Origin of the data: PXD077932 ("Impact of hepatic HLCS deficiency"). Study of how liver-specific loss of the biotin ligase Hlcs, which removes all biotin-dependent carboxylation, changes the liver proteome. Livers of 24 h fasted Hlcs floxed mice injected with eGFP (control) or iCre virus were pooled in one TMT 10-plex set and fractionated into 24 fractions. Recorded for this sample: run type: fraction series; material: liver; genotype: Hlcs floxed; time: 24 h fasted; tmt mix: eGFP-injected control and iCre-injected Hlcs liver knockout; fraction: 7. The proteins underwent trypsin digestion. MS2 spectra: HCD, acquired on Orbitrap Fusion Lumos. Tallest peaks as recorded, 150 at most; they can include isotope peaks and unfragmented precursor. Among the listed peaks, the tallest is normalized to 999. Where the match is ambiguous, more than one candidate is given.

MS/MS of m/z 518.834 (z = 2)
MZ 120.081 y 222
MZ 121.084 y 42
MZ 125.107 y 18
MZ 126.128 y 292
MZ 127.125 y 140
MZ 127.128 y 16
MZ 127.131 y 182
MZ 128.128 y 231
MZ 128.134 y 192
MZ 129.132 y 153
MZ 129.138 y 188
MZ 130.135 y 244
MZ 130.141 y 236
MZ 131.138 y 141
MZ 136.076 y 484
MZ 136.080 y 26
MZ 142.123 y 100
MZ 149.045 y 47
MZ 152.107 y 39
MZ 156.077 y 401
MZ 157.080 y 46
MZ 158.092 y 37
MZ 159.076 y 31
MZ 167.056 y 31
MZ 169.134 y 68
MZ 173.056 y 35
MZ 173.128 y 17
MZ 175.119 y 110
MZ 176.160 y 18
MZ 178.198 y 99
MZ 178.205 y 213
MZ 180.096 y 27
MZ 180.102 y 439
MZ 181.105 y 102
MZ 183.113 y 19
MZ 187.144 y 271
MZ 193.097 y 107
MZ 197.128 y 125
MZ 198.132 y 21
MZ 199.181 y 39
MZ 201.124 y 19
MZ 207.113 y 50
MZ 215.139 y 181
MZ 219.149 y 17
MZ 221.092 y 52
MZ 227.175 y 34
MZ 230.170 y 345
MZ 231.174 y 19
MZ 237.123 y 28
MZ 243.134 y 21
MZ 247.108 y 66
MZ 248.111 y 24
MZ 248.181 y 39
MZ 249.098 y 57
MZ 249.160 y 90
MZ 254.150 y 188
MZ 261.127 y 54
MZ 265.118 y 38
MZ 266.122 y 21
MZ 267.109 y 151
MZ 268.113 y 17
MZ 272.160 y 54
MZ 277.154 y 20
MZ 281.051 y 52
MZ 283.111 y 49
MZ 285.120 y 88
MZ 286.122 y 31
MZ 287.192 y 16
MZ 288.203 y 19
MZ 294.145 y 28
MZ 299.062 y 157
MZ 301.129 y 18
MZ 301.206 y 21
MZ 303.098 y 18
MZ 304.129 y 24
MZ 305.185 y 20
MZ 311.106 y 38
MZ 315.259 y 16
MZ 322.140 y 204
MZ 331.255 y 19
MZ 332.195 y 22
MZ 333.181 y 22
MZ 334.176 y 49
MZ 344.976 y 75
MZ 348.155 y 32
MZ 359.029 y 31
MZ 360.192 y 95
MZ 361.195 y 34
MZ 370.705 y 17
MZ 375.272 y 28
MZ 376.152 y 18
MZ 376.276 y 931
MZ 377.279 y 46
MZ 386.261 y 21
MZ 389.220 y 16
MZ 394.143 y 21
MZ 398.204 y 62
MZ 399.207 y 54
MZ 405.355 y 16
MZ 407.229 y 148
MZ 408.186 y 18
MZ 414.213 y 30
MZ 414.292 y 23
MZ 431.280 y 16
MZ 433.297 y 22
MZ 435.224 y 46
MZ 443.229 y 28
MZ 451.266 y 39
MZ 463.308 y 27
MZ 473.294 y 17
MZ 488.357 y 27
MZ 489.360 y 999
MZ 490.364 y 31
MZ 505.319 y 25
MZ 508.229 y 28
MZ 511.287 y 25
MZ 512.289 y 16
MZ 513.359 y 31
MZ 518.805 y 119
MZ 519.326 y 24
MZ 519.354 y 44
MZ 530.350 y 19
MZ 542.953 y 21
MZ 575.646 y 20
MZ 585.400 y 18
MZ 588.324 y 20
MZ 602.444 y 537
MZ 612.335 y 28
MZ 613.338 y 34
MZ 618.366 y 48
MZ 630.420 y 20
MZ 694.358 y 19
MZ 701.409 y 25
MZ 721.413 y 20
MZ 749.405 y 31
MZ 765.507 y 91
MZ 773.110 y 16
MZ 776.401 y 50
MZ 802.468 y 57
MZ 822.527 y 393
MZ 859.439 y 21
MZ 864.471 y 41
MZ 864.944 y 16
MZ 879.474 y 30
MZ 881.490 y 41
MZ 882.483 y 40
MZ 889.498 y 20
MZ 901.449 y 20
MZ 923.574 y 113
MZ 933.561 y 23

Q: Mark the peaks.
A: y1 = 376.276; y2 = 489.360; y3 = 602.444; y4 = 765.507; y5 = 822.527; y6 = 923.574; b2 = 215.139; b3 = 272.160; b4 = 435.224; b2-18 = 197.128; b3-18 = 254.150; a2 = 187.144; a4 = 407.229; internal TG = 159.076; internal GY-28 = 193.097; internal II-28 = 199.181; internal GY = 221.092; internal II = 227.175; internal YI-28 = 249.160; internal YI = 277.154; internal TGY-18 = 304.129; internal TGY = 322.140; internal GYI = 334.176; immonium Y = 136.076; whole tag = 230.170; tag reporter = 126.128; tag reporter = 127.125; tag reporter = 127.128; tag reporter = 127.131; tag reporter = 128.128; tag reporter = 128.134; tag reporter = 129.132; tag reporter = 129.138; tag reporter = 130.135; tag reporter = 130.141; tag reporter = 131.138; b2-18 M+1 = 198.132; whole tag M+1 = 231.174; y1 M+1 = 377.279; y2 M+1 = 490.364

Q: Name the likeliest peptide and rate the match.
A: ITGYIIK[+229.1629] - almost certain

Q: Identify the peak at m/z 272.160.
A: m/z 272.160, ion b3, the first 3 residues (ITG), charge 1+.

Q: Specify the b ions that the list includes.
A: b2, b3 and b4.

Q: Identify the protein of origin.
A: Fibronectin (Fn1, P11276), residues 2020 to 2026.